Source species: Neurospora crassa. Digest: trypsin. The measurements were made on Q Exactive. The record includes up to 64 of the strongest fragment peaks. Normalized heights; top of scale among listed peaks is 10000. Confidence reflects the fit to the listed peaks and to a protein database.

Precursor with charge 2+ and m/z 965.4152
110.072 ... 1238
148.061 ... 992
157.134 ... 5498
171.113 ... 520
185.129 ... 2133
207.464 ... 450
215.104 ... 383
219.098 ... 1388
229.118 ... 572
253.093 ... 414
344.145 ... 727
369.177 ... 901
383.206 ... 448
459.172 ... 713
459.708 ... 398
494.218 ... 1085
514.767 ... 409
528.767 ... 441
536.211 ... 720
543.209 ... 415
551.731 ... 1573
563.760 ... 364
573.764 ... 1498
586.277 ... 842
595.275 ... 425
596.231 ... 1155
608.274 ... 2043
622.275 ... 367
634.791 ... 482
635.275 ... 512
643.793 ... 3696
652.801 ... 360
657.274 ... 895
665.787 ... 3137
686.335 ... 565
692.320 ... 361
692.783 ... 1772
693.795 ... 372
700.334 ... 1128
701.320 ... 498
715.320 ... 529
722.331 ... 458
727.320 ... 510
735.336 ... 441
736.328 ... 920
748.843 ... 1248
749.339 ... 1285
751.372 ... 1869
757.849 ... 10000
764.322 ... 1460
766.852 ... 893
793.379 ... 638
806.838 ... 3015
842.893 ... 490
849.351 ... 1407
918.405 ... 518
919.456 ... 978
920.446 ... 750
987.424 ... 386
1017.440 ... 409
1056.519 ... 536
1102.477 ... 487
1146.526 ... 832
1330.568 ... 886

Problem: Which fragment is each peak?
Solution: 148.061 = y1 +E, 219.098 = y2 +A, 185.129 = b2 +AI, 849.351 = b7, 1017.440 = b9 +PA, 635.275 = b11 2+ +HD, 692.783 = b12 2+ +D, 806.838 = b14 2+ +LD, 766.852 = y14-H3PO4 2+, 369.177 = b4-H3PO4, 595.275 = b6-H3PO4, 751.372 = b7-H3PO4, 1056.519 = b10-H3PO4, 528.767 = b10-H3PO4 2+, 586.277 = b11-H3PO4 2+, 643.793 = b12-H3PO4 2+, 700.334 = b13-H3PO4 2+, 757.849 = b14-H3PO4 2+, 157.134 = a2, 171.113 = int. VA, 215.104 = int. DV, 229.118 = int. ID, 253.093 = int. HD, 344.145 = int. DDL, 383.206 = int. PER, 459.172 = int. DDLD, 536.211 = int. PAHDD, 110.072 = Imm-H

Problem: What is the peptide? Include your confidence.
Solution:
1. AIDS(ph)PERPAHDDLDVAE: firm, 99%

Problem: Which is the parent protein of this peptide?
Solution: RRM domain-containing protein (NCU03990, V5INA7), residues 183 to 199.